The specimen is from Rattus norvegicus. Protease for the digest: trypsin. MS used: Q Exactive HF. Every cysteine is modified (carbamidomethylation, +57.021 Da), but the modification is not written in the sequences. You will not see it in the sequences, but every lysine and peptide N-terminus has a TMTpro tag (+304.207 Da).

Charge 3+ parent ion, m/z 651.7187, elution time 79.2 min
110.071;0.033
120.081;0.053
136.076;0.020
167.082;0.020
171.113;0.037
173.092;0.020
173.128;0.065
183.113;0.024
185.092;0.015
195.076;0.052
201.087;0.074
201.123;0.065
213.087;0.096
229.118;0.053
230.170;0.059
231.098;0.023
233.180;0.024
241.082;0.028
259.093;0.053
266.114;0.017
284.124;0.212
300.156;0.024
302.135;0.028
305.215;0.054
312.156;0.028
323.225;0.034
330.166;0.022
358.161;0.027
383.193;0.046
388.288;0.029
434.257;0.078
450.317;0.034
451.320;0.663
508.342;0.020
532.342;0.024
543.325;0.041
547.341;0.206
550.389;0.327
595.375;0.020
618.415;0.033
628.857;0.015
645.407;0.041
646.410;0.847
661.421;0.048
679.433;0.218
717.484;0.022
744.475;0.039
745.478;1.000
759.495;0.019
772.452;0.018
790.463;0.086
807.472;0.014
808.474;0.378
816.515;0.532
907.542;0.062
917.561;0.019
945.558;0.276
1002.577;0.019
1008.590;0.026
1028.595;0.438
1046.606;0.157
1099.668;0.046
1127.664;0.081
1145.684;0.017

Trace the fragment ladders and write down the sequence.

With m/z 651.7187 and charge 3+, the precursor has a neutral mass of 1952.134 Da.

y ladder, read from the C-terminal end, beginning with water plus a proton (19.018):
y1 451.320: +432.302 = K(+304.21)
y2 550.389: +99.069 = V
y3 679.433: +129.044 = E
y4 808.474: +129.041 = E
y5 907.542: +99.068 = V
y6 1008.590: +101.048 = T
Spacing between the final y ion and MH+: 944.55 = a gap (residues unknown)

b series, N-terminal residue first, counted from a proton (1.007):
b1 434.257: +433.250 = E with the terminal +304.21
b2 547.341: +113.084 = L/I
b3 646.410: +99.069 = V
b4 745.478: +99.068 = V
b5 816.515: +71.037 = A
b6 945.558: +129.043 = E
b7 1046.606: +101.048 = T
b8 1145.684: +99.078 = V

The matched peptide is ELVVAETVEEVK, calculated mass 1952.133 Da. Caveat: nothing in these steps tells L from I.

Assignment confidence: confident, 99%
Interpreted peaks: int(VA) 171.113, int(AE-CO) 173.092, int(TV-CO) 173.128, int(TV-H2O) 183.113, int(AE) 201.087, int(TV) 201.123, int(ET-H2O) 213.087, int(VE) 229.118, int(ET) 231.098, int(EE-H2O) 241.082, int(EE) 259.093, int(AET-H2O) 284.124, int(VAE) 300.156, int(AET) 302.135, cleaved tag 305.215, int(ETV-H2O) 312.156, int(ETV) 330.166, int(VEE) 358.161, b_1 434.257, y_1 451.320, b_2 547.341, y_2 550.389, a_3 618.415, b_3 646.410, y_3-H2O 661.421, y_3 679.433, a_4 717.484, b_4 745.478, y_4-H2O 790.463, y_4 808.474, b_5 816.515, y_5 907.542, a_6 917.561, b_6 945.558, y_6 1008.590, b_7-H2O 1028.595, b_7 1046.606, b_8-H2O 1127.664, b_8 1145.684